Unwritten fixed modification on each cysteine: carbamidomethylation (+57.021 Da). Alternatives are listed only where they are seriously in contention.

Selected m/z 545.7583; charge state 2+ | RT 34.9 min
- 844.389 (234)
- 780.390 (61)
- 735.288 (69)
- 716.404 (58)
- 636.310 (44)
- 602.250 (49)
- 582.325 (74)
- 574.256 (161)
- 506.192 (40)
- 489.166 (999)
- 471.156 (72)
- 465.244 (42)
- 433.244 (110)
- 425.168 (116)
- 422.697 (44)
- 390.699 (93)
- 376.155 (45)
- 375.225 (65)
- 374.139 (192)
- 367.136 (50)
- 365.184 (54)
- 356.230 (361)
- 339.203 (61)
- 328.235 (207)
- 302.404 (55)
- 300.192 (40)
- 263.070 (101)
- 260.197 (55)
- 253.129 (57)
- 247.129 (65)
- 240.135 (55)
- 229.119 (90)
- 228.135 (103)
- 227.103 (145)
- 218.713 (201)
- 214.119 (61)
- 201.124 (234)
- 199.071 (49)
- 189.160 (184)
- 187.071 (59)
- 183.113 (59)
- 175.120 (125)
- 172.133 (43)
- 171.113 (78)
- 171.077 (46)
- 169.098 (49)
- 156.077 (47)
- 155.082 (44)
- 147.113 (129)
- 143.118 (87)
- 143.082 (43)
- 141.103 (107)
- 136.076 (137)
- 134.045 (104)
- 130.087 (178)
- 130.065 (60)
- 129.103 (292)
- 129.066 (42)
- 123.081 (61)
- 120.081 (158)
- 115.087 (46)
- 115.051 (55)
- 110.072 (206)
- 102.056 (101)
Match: K[GG]LPEM[Oxidation]DID
Match probability: 99%
Mods: a diglycine remnant of ubiquitin on K1 and oxidation on M5 | Calculated monoisotopic mass: 1089.5012 Da | Precursor error: +0.8 ppm | Share of listed intensity explained: 21% | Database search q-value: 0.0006 | Precursor neutral mass: 1089.502 Da | Order not fixed by the main ion series: K1-L2, P3-E4
Identified fragments:
102.056	imm E
134.045	y1
229.119	y2-18
247.129	y2
328.235	a2
339.203	b2-17
356.230	b2
365.184	b5^2
422.697	b6^2
582.325	b4
735.288	y6
780.390	b6-64
844.389	b6

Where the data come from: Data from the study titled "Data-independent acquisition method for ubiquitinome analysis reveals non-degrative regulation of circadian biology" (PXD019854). Derived from Homo sapiens. Sample conditions: strain: U2OS; material: cells; treatment: MG132 (proteasome inhibitor); dose: 10 µM; time: 4 h; medium: DMEM with 10% fetal bovine serum; extract: diGly (K-ε-GG) antibody enrichment; fraction: pool P1. The proteins had been digested by trypsin. Spectra from Q Exactive, fragmentation method HCD.